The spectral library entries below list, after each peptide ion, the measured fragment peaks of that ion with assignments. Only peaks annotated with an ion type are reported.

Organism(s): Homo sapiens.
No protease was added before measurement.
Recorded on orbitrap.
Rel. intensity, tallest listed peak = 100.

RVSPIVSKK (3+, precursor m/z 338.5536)
129.103/44 "y1-H2O"
130.087/5 "y1-NH3"
147.113/9 "y1"
159.113/1 "int. VS-CO"
187.108/1 "int. VS"
198.124/3 "int. SK-H2O"
216.135/21 "int. SK"
228.183/3 "a2"
231.159/1 "y4++"
256.178/8 "b2"
257.198/3 "y2-H2O"
275.208/9 "y2"
315.216/12 "a3"
325.199/17 "b3-H2O"
343.210/100 "b3"
362.241/20 "y3"
412.267/25 "a4"
440.263/2 "b4"
443.299/4 "y4-H2O"
461.309/31 "y4"
525.352/20 "a5"
553.347/18 "b5"
574.394/5 "y5"
Chance of being right: 0.99